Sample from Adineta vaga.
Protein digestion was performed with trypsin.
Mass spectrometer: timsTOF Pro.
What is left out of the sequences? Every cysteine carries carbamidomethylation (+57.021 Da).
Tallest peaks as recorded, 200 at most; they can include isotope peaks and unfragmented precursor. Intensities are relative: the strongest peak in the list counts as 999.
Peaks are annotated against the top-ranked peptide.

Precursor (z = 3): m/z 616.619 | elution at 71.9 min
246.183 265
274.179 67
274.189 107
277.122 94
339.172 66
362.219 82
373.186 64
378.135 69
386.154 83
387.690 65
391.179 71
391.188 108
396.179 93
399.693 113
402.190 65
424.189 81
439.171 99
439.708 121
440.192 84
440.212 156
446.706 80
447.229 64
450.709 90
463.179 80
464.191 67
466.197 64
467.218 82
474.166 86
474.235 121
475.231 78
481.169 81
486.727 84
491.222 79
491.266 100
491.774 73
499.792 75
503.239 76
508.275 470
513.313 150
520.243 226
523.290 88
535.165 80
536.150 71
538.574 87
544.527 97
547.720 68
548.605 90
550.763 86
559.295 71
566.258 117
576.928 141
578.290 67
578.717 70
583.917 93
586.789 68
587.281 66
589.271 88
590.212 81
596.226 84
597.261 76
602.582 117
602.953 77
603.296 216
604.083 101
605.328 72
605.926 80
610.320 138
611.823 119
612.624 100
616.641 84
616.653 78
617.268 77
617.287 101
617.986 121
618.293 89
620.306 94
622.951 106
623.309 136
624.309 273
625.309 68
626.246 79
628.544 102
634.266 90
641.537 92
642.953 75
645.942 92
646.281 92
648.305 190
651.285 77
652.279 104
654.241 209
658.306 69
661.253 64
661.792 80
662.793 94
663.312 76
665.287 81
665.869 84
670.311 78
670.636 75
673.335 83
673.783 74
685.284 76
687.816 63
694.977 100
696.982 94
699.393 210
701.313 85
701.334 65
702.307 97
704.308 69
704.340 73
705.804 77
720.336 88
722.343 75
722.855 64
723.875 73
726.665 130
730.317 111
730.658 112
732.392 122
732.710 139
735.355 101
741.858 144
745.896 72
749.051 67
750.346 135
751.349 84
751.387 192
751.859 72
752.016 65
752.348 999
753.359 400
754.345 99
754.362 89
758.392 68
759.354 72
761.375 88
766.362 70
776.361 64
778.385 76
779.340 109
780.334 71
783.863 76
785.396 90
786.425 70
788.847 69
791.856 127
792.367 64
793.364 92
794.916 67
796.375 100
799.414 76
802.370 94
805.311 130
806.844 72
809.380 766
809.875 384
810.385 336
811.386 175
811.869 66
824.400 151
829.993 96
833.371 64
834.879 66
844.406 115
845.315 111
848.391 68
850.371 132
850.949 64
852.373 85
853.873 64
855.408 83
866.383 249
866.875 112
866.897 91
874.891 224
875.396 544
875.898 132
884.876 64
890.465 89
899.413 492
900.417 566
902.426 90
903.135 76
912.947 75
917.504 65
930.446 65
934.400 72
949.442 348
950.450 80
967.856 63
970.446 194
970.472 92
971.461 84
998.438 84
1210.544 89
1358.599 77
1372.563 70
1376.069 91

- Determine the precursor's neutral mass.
  1846.835 Da; that is (m/z − 1.00728) times 3.

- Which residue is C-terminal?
  Lysine, written K.

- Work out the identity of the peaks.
  y2+ at 246.183; b7++ at 439.708; AFED internal at 463.179; b4+ at 474.235; b8++ at 475.231; y4+ at 508.275; DKFE internal at 520.243; b5-H2O+ at 603.296; y5+ at 623.309; b11-H2O++ at 661.792; y11++ at 687.816; b6+ at 750.346; b6+ M+1 at 751.349; y6+ at 752.348; y13++ at 809.380; y13++ M+1 at 809.875; y14-NH3++ at 866.383; y14++ at 874.891; y7+ at 899.413; b8+ at 949.442; b8+ M+1 at 950.450; y8+ at 970.446; y10-NH3+ at 1210.544

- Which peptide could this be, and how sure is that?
  1. VMDKFEQAFEDFDVK: 99%

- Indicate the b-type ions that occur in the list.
  b4, b6, b7 and b8.

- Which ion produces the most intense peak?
  The peak at m/z 752.348 comes from y6+, that is, the last 6 residues (EDFDVK), charge 1+.